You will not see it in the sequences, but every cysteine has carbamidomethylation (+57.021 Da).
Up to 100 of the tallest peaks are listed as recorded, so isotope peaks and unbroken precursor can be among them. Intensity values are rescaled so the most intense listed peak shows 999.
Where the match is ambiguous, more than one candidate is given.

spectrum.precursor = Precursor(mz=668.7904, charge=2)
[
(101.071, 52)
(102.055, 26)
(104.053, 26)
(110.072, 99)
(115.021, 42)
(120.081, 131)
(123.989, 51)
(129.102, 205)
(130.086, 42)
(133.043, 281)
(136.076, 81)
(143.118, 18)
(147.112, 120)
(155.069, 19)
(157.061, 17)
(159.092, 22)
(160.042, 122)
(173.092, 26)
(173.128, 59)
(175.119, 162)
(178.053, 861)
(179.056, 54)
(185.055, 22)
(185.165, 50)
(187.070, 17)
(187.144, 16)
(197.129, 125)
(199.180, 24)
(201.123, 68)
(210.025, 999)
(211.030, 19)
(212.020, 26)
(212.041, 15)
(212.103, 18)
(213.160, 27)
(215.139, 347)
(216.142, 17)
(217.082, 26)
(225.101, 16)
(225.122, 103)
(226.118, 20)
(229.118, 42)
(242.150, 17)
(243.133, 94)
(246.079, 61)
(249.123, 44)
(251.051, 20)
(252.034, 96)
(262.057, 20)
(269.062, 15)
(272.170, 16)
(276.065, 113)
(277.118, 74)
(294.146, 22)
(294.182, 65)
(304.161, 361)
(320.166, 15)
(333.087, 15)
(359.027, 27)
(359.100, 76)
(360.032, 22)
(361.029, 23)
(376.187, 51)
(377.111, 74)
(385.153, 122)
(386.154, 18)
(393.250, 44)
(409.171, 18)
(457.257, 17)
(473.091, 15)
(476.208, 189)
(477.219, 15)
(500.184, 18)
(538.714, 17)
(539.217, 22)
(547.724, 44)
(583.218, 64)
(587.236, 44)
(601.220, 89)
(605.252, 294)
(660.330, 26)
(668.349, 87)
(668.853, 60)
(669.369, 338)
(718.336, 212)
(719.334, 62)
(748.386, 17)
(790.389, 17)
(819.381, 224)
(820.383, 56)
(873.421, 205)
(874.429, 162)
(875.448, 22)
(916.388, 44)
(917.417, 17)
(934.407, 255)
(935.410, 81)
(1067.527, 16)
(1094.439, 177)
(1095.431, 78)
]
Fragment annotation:
mz,ion
102.06,a1
133.04,immonium C(cam)
175.12,y1
215.14,a2
216.14,a2 isotope
225.12,b2-H2O
243.13,b2
304.16,y2
359.10,internal CDT-H2O
377.11,internal CDT
385.15,b3-H2O
386.15,b3-H2O isotope
476.21,y4
500.18,b4-H2O
538.71,y9-H2O++
539.22,y9-H2O++ isotope
547.72,y9++
587.24,y5-H2O
601.22,b5-H2O
605.25,y5
718.34,y6
719.33,y6 isotope
819.38,y7
820.38,y7 isotope
934.41,y8
935.41,y8 isotope
1094.44,y9
Rank 1: ELCDTLEGDER, probability 99%
Modifications: only the fixed ones
Molecular formula: C52H85N15O24S
Calculated mass: 1335.5613 Da
Error: +3.7 ppm
Share of listed intensity explained: 38%
Bond coverage: 8 of 10
Order not shown by the fragments: E1-L2, G8-D9

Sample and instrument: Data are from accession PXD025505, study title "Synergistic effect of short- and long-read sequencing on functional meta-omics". Enzyme: trypsin. Mass spectrometer: Q Exactive HF.